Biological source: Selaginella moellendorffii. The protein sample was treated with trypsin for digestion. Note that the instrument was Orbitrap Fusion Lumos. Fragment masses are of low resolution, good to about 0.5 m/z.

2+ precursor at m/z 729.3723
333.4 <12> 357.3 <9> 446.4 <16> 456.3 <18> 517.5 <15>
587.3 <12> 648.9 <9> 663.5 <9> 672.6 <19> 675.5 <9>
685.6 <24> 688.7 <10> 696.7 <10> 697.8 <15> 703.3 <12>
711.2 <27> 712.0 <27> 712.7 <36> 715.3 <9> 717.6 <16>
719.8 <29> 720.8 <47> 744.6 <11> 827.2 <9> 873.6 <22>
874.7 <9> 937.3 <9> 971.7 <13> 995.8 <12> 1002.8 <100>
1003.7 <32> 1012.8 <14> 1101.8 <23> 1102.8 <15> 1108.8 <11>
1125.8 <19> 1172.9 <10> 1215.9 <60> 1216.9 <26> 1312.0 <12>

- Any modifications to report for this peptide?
  No modifications to list.

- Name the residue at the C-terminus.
  K = lysine.

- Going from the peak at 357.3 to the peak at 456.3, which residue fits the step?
  Gap 99.0: valine (V), residue mass 99.1.

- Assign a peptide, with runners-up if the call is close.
  NQNVEENLALWK
Conf.: almost certain
Not ruled out: none

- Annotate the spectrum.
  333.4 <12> [y2] 357.3 <9> [b3] 446.4 <16> [y3] 456.3 <18> [b4] 517.5 <15> [y4]
587.3 <12> [none] 648.9 <9> [none] 663.5 <9> [none] 672.6 <19> [y11²⁺] 675.5 <9> [none]
685.6 <24> [none] 688.7 <10> [none] 696.7 <10> [none] 697.8 <15> [none] 703.3 <12> [none]
711.2 <27> [none] 712.0 <27> [none] 712.7 <36> [none] 715.3 <9> [none] 717.6 <16> [none]
719.8 <29> [none] 720.8 <47> [prec-H2O²⁺] 744.6 <11> [y6] 827.2 <9> [none] 873.6 <22> [y7]
874.7 <9> [y7 iso1] 937.3 <9> [none] 971.7 <13> [none] 995.8 <12> [b9-NH3] 1002.8 <100> [y8]
1003.7 <32> [y8 iso1] 1012.8 <14> [b9] 1101.8 <23> [y9] 1102.8 <15> [y9 iso1] 1108.8 <11> [b10-NH3]
1125.8 <19> [b10] 1172.9 <10> [none] 1215.9 <60> [y10] 1216.9 <26> [y10 iso1] 1312.0 <12> [b11]

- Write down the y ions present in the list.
  y2, y3, y4, y6, y7, y8, y9, y10 and y11.

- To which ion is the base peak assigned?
  Identity of m/z 1002.8: y8 - the last 8 residues (EENLALWK), charge 1+.

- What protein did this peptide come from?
  glutamate--tRNA ligase (SELMODRAFT_121308, D8SNX9), residues 340 to 351 (shared; other genes: 1).

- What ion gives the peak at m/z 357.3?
  The peak at m/z 357.3 belongs to b3, i.e. the first 3 residues (NQN), charge 1+.